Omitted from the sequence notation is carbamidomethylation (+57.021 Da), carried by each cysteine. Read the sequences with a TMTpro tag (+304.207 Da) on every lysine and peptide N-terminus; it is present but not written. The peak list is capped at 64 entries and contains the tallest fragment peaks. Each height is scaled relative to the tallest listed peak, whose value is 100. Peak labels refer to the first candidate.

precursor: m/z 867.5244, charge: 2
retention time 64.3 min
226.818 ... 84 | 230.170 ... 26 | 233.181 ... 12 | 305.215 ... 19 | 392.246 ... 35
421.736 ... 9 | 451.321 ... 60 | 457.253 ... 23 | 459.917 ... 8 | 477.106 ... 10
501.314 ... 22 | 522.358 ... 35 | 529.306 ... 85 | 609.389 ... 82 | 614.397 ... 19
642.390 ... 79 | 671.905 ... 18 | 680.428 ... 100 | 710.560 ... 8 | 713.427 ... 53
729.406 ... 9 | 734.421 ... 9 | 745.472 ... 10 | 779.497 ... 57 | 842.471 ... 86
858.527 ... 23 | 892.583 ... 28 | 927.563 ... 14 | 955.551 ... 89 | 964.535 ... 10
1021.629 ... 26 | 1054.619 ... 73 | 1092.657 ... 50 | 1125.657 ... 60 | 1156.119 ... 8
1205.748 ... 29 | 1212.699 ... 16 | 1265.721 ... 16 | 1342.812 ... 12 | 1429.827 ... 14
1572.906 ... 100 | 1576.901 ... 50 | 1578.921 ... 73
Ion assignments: y1 +K at 451.32, y2 +A at 522.36, y3 +S at 609.39, y4 +A at 680.43, y5 +V at 779.50, y6 +L at 892.58, y7 +E at 1021.63, y8 +A at 1092.66, y9 +L at 1205.75, y10 +H at 1342.81, y10 2+ at 671.91, b1 +S at 392.25, b2 +H at 529.31, b3 +L at 642.39, b4 +A at 713.43, b5 +E at 842.47, b5 2+ at 421.74, b6 +L at 955.55, b7 +V at 1054.62, b8 +A at 1125.66, b9 +S at 1212.70, b10-H2O at 1265.72, a2 at 501.31, a3 at 614.40, a6 at 927.56, prec-H2O 2+ at 858.53, cleaved tag at 305.22
Leading candidate: SHLAELVASAK, probability 0.99
Mods: only the fixed ones
Share of listed intensity explained: 72%
Observed mass: 1733.034 Da

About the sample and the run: The digest was prepared with trypsin. Instrument = Orbitrap Fusion Lumos.